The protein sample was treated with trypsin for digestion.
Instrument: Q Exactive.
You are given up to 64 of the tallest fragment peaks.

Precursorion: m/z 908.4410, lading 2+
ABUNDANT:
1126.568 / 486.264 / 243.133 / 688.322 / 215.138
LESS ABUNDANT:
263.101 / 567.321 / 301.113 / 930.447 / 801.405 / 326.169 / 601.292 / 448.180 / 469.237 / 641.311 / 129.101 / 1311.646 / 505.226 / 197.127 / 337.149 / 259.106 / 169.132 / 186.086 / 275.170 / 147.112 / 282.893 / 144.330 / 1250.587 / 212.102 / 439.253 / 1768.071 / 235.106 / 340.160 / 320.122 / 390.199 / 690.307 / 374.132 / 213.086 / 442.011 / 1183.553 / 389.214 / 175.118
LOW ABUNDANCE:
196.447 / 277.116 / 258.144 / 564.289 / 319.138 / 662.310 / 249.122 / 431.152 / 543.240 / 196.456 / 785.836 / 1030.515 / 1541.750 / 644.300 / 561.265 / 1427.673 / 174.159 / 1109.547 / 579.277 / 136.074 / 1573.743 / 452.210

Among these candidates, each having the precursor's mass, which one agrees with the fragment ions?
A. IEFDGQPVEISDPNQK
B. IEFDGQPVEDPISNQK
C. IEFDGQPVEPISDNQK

A. Count of matched b and y ions: 16 for A, 13 for B and 13 for C.

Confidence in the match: very strong
Ion assignments:
* 147.112 = y1
* 275.170 = y2
* 389.214 = y3
* 486.264 = y4
* 601.292 = y5
* 688.322 = y6
* 801.405 = y7
* 930.447 = y8
* 1126.568 = y10
* 1311.646 = y12
* 1573.743 = y14
* 243.133 = b2
* 390.199 = b3
* 505.226 = b4
* 690.307 = b6
* 1427.673 = b13
* 129.101 = y1-H2O
* 258.144 = y2-NH3
* 469.237 = y4-NH3
* 1109.547 = y10-NH3
* 215.138 = a2
* 662.310 = a6
* 169.132 = PV-CO internal
* 186.086 = GQ internal
* 197.127 = PV internal
* 212.102 = PN internal
* 213.086 = DP internal
* 235.106 = FD-CO internal
* 249.122 = EF-CO internal
* 259.106 = EF-H2O internal
* 263.101 = FD internal
* 277.116 = EF internal
* 301.113 = DGQ internal
* 320.122 = FDG internal
* 326.169 = PVE internal
* 340.160 = PNQ internal
* 439.253 = PVEI internal
* 448.180 = FDGQ internal
* 641.311 = PVEISD internal